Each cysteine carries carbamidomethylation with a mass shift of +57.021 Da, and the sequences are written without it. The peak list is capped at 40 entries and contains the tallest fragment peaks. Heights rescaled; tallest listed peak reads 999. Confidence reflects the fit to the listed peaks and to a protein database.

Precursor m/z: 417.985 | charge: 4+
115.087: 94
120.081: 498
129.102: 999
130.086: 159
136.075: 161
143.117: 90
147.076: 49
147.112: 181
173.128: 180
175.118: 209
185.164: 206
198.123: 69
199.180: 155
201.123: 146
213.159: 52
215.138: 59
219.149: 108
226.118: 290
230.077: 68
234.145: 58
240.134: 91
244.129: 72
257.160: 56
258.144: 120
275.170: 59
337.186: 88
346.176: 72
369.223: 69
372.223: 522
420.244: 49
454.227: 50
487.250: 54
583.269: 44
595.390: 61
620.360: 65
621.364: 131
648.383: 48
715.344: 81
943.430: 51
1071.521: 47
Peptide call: LLKDNLEKDIDPQK, high, 90%
Mods: none
Monoisotopic mass: 1667.9094 Da
Cleavages seen: 4 of 13
From protein: CS domain-containing protein (PTTT1_LOCUS4428, A0A8J9SNE4)
Position in protein: 161-174
Organism: Phaeodactylum tricornutum
Neutral mass: 1667.911 Da
Matched peaks:
129.102,y1-H2O
130.086,y1-NH3
147.112,y1
199.180,a2
244.129,y4++
257.160,y2-H2O
258.144,y2-NH3
275.170,y2
372.223,y3
454.227,internal IDPQ
487.250,y4

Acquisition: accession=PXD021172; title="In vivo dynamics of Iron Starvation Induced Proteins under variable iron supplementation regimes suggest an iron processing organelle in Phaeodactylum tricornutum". The sample originates from Phaeodactylum tricornutum. Sample conditions: material: cells. Cleavage enzyme: trypsin. Recorded on Q Exactive Plus.